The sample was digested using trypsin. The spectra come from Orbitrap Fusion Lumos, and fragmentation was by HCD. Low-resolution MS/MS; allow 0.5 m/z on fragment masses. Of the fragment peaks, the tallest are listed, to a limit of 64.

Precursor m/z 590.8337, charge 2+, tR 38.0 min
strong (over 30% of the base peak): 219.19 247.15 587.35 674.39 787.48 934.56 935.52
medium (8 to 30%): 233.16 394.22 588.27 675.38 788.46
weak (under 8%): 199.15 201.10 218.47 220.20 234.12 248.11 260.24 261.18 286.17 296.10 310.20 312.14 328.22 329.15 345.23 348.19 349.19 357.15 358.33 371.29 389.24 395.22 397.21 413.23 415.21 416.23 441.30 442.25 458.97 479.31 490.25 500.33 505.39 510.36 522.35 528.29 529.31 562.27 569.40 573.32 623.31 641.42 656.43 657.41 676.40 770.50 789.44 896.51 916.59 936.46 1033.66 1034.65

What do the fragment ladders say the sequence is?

Precursor at m/z 590.8337 and 2+, hence neutral mass 1179.653 Da.

y ladder (C-terminus first), start = water + proton (19.018):
y2 260.24: +241.22 = possibly K/Q + L/I (order not shown)
y3 389.24: +129.00 = E
y5 587.35: +198.11 = possibly P + T, or V + V (order not shown)
y6 674.39: +87.04 = S
y7 787.48: +113.09 = L/I
y8 934.56: +147.08 = F
y9 1033.66: +99.10 = V
What is left from the last y ion to MH+: 147.00 = F

b ladder, starting at 1.007 for a proton, read from the N-terminus:
b2 247.15: +246.14 = possibly D + M, or F + V, or M(+15.99) + V (order not shown)
b3 394.22: +147.07 = F

What the steps support is FVFLS<198.11>E<241.22>; they leave the rest open. Any L could be I.

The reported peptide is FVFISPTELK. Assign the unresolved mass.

Gap 198.11 -> PT (198.100)
Gap 241.22 -> LK (241.179)
Whole peptide: calculated 1179.654 Da, measured 1179.653.

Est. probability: 0.99
Fragment ions:
a2+ 219.19
b2+ 247.15
y2+ 260.24
y3-H2O+ 371.29
y3+ 389.24
b3+ 394.22
b3+ isotope 395.22
y5-H2O+ 569.40
y5+ 587.35
y5+ isotope 588.27
y6-H2O+ 656.43
y6+ 674.39
y6+ isotope 675.38
y7+ 787.48
y7+ isotope 788.46
y8-H2O+ 916.59
y8+ 934.56
y8+ isotope 935.52
y9+ 1033.66